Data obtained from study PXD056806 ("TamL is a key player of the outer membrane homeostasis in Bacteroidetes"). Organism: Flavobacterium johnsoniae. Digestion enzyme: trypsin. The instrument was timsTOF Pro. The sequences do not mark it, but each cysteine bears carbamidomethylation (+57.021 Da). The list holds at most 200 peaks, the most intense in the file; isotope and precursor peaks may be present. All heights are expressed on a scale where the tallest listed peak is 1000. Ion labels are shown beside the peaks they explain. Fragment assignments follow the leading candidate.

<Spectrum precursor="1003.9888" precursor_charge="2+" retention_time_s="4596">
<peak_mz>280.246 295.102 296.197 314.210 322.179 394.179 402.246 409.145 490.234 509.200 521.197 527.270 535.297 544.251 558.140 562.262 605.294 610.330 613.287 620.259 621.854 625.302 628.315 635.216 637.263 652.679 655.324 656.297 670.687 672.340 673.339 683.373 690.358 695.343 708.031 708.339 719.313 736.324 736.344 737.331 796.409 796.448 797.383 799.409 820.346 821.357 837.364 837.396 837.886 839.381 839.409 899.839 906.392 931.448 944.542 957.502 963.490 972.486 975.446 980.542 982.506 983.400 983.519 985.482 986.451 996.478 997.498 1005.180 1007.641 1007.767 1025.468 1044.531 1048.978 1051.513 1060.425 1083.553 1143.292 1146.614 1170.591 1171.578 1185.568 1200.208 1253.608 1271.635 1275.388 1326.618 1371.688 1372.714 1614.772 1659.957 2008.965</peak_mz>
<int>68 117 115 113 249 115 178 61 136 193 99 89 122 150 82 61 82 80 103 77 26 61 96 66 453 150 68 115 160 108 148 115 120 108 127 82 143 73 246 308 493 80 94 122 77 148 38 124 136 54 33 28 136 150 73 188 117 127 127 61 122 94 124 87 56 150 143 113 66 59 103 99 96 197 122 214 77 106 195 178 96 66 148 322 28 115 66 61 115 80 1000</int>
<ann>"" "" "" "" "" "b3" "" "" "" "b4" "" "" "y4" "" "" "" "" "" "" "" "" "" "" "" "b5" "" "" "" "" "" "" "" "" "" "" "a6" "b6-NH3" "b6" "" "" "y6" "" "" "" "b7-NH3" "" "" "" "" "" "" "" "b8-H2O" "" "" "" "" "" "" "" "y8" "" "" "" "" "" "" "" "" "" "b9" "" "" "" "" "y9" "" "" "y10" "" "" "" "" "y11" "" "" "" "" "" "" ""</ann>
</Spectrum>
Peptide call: FM[+15.9949]VDQVTSTSVNFNVFR
P(correct): 99%
Other contenders: none found
Modifications: oxidation on M2
Elemental formula: C89H135N23O28S
Precursor error: +3.1 ppm
Share of listed intensity explained: 24%
Protein match: RagB/SusD domain protein (Fjoh_0404, A5FMX2)
Observed mass: 2005.963 Da
Stretches of unproven order: F1-V3, S10-V11, N12-F13, N14-R17